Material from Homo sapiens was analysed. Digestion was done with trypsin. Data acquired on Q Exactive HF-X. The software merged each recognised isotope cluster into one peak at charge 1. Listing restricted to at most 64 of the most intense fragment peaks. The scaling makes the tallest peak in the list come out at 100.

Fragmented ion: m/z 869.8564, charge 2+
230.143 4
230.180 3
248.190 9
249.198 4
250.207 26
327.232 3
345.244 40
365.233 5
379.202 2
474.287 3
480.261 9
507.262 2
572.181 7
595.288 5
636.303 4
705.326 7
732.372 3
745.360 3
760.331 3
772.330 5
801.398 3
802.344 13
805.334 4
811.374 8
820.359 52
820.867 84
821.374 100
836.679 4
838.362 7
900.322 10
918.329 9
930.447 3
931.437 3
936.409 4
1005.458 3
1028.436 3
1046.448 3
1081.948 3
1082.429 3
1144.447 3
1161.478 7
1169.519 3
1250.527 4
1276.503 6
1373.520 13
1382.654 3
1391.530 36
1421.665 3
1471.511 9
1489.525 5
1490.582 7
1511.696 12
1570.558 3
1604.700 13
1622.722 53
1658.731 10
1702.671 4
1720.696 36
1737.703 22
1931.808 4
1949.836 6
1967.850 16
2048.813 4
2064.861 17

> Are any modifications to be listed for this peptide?
Yes, the following: a heavy SILAC label on R3, phosphorylation on S6 and a SILAC label on K14.

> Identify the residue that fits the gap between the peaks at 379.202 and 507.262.
It works out to 128.060, which fits glutamine (Q) (residue mass 128.059).

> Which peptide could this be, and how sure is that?
1. ESR(+6.02)QES(+79.97)DPEDDDVK(+4.03) - 99%

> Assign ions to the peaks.
250.21 is y_2; 365.23 is y_3; 379.20 is b_3; 480.26 is y_4; 507.26 is b_4; 572.18 is int PEDDD; 595.29 is y_5; 636.30 is b_5; 705.33 is b_6-H3PO4; 805.33 is y_13^2; 820.36 is b_7-H3PO4; 820.87 is precursor-H3PO4^2; 821.37 is y_7; 900.32 is b_7-H2O; 918.33 is b_7; 936.41 is y_8; 1046.45 is b_9-H3PO4; 1161.48 is b_10-H3PO4; 1276.50 is b_11-H3PO4; 1391.53 is b_12-H3PO4; 1471.51 is b_12-H2O; 1490.58 is b_13-H3PO4; 1511.70 is y_13-H3PO4; 1570.56 is b_13-H2O

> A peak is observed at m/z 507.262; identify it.
The signal at m/z 507.262 corresponds to b_4, namely the first 4 residues (ESRQ), charge 1+.

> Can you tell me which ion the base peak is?
m/z 821.374 is labelled y_7, which refers to the last 7 residues (PEDDDVK), charge 1+.

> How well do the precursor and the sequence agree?
The calculated m/z equals 869.8561; accordingly, the error equals +0.4 ppm.

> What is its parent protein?
Pinin (PNN, Q9H307), residues 95 to 108.